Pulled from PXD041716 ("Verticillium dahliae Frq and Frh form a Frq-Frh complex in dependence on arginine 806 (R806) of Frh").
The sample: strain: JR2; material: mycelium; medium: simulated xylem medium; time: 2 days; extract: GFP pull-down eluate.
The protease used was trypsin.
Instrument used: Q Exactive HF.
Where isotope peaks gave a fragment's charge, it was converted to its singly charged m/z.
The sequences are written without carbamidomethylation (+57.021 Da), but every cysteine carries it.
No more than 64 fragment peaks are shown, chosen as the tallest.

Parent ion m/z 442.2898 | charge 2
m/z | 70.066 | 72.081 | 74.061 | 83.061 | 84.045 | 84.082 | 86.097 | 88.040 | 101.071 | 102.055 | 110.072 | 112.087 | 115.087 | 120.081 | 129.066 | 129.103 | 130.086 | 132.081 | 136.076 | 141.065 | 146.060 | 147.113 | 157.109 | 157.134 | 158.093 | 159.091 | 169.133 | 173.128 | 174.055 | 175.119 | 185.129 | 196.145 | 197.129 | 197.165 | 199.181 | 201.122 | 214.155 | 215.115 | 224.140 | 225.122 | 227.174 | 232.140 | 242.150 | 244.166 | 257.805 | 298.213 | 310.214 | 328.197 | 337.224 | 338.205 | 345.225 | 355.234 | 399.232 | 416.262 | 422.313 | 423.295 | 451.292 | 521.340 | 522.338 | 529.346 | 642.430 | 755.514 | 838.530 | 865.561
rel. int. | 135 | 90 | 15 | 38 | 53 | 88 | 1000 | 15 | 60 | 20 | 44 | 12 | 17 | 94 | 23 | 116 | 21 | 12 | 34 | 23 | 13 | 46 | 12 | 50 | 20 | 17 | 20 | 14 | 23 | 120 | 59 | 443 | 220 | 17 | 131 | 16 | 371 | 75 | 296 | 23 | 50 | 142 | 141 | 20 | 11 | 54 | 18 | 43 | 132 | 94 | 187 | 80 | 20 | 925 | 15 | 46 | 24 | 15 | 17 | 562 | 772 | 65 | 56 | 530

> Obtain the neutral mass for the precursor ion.
The calculation (m/z − 1.00728) × 2 returns 882.565 Da.

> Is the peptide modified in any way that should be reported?
No modifications to list.

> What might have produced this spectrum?
QLLIAIGR [firm]

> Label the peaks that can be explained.
y1 175.119
y2 232.140
y3 345.225
y4 416.262
y5 529.346
y6 642.430
y7 755.514
b2 242.150
b3 355.234
y1-H2O 157.109
y1-NH3 158.093
y2-NH3 215.115
y3-NH3 328.197
y4-NH3 399.232
b2-H2O 224.140
b2-NH3 225.122
b3-H2O 337.224
b3-NH3 338.205
b4-NH3 451.292
b5-H2O 521.340
a1 101.071
a2 214.155
int IA-CO 157.134
int IA 185.129
int LL-CO 199.181
int LL 227.174
int LIA 298.213
imm. Q-NH3 84.045
imm. L/I 86.097
imm. R-NH3 112.087

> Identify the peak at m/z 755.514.
Ion y7 is the peak at m/z 755.514: the last 7 residues (LLIAIGR), charge 1+.